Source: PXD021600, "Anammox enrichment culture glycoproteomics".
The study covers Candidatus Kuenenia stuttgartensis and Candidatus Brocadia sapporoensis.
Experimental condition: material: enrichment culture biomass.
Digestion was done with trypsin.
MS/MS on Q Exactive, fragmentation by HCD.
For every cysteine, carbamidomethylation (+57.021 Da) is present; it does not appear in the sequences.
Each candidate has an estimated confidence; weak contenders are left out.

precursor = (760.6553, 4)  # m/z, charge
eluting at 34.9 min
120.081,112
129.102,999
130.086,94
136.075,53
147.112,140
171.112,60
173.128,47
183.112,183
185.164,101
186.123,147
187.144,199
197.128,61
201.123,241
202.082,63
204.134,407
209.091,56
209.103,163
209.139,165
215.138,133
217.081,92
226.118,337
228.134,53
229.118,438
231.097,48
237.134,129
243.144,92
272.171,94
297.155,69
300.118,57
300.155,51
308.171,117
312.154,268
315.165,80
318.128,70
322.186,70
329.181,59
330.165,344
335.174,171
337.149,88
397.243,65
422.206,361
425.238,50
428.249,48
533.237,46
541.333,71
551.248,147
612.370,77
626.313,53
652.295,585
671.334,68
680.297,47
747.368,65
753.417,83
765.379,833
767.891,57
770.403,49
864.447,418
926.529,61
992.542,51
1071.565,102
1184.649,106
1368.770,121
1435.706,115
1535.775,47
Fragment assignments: y1-H2O 129.102; y1-NH3 130.086; y1 147.112; VA internal 171.112; y2-H2O 186.123; TL-CO internal 187.144; TL-H2O internal 197.128; a2 201.123; NS internal 202.082; y2 204.134; AH internal 209.103; HV-CO internal 209.139; TL internal 215.138; DT internal 217.081; LN internal 228.134; b2 229.118; TE internal 231.097; HV internal 237.134; NK internal 243.144; LNS-H2O internal 297.155; TES-H2O internal 300.118; DAL internal 300.155; AHV internal 308.171; b3-H2O 312.154; LNS internal 315.165; TES internal 318.128; LAH internal 322.186; TLN internal 329.181; b3 330.165; y3 335.174; y4 422.206; b4-H2O 425.238; LNSL internal 428.249; y5-H2O 533.237; y5 551.248; b6-H2O 626.313; y6 652.295; y7-H2O 747.368; b14^2 753.417; y7 765.379; y14^2 767.891; y8 864.447; y9 992.542; b10 1071.565; b11 1184.649; b13 1368.770; y13 1435.706
First choice: LDTLNSLKDALLAHVAEENKVITESMGK, 99%
Elemental formula: C131H223N35O45S
Monoisotopic mass: 3038.5958 Da
Precursor mass error: -1.2 ppm
Explained intensity: 84%
Backbone bonds with an ion: 16 of 27
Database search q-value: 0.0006
Source protein: Hemerythrin-like domain-containing protein (KsCSTR_33310, Q1Q4G9)
Position in protein: 31-58
Taxon: Kuenenia stuttgartiensis